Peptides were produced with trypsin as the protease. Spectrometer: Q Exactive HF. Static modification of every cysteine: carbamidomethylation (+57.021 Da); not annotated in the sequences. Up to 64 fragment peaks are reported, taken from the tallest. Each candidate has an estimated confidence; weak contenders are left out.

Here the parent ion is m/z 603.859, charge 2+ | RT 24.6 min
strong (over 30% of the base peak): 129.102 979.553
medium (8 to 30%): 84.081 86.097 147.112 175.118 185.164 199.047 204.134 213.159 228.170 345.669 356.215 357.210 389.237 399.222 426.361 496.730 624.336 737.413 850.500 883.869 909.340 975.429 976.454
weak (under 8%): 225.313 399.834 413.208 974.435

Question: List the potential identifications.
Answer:
  VKELLYEKGK	0.99

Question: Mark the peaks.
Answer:
  84.08 imm(K-17)
  86.10 imm(L/I)
  129.10 y1-18
  147.11 y1
  204.13 y2
  228.17 b2
  356.22 internal ELL
  357.21 b3
  624.34 y5
  737.41 y6
  850.50 y7
  979.55 y8

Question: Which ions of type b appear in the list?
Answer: b2 and b3.

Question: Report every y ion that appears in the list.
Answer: y1, y2, y5, y6, y7 and y8.

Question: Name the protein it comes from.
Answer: Glycerol-3-phosphate dehydrogenase (BATR1942_02250, A0ABM5LUL1), residues 196 to 205.